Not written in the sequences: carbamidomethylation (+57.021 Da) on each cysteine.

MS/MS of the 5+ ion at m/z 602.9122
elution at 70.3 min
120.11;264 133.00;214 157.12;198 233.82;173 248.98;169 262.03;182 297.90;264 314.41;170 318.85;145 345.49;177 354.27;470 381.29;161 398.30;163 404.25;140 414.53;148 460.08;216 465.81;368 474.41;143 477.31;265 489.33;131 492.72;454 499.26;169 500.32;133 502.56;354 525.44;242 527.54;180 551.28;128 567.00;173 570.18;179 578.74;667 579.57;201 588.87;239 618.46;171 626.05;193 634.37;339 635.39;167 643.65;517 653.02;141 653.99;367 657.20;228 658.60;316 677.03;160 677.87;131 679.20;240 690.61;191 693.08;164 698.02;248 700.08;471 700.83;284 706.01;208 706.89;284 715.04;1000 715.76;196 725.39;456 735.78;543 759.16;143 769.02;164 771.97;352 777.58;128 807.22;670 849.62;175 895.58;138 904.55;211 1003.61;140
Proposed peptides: {"NPAELPHRELGVDIALECTGIFTSKDK": "confident, 99%"}
Formula: C131H212N36O43S; Intensity explained: 27%; Cleavages seen: 9 of 26; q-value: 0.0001; Residues the ladder does not order: N1-L5, P6-V12, E17-T19, G20-I21, F22-T23, S24-K27
Assignments:
120.11	Imm-F
477.31	y4
525.44	b5
567.00	y15+++
643.65	y11++
715.04	b13++
725.39	y6
735.78	y13++
807.22	b15++
849.62	y15++
895.58	y8

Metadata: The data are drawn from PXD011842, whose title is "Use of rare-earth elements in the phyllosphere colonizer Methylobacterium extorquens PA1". The origin of the sample is Methylorubrum extorquens PA1. The sample: strain: PA1; material: bacterial cells. Proteins were proteolysed with trypsin. The instrument was Orbitrap Fusion, and the fragmentation method was HCD. Fragments were measured at unit resolution, so match them within 0.5 m/z.